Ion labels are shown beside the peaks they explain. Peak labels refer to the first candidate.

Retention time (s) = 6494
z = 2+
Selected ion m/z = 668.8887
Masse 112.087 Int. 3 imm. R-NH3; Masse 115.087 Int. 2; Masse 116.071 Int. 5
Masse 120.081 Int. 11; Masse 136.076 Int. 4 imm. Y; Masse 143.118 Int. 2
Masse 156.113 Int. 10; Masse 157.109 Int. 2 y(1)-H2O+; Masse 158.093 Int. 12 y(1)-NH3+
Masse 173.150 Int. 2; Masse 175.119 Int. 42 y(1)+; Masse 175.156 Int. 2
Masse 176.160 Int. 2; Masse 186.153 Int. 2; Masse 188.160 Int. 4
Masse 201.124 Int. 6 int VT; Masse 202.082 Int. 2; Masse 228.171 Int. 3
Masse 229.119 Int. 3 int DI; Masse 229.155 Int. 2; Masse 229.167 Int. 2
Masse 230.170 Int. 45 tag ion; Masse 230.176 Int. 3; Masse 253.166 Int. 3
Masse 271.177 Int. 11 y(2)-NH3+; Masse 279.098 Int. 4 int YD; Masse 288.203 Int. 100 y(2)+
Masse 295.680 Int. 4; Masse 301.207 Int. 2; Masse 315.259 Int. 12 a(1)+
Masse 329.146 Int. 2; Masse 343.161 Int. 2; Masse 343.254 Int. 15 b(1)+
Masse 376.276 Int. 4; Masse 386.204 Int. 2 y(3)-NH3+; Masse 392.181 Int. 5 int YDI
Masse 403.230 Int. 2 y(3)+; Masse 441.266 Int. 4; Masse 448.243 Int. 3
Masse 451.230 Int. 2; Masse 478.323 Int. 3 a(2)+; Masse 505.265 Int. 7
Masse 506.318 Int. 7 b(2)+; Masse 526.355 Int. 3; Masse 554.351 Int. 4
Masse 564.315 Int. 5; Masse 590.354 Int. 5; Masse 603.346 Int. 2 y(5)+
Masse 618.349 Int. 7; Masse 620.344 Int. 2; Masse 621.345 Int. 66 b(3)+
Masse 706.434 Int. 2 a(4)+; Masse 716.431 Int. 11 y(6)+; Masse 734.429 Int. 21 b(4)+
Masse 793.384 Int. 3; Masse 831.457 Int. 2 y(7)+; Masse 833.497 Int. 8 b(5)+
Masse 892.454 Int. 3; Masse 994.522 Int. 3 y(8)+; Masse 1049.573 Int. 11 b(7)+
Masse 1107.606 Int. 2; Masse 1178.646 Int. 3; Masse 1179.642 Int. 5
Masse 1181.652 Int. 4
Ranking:
- (+229.16)-LYDIVTDLR, 99%
Modified residues: a TMT 6/10/11-plex tag on the N-terminus | Error: +2.0 ppm | Matched intensity: 75% | Cleavages seen: 8 of 8 | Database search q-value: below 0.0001 | From protein: D-2-hydroxyglutarate dehydrogenase, mitochondrial (D2HGDH, Q8N465) | Organism: Homo sapiens | Order not shown by the fragments: none

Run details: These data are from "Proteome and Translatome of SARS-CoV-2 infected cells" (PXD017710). The sample analysed here came from Homo sapiens. Sample details: run type: fraction series; material: cells; fraction: 4. For digestion, trypsin was used. For these measurements the instrument was Q Exactive HF and fragmentation was done by HCD.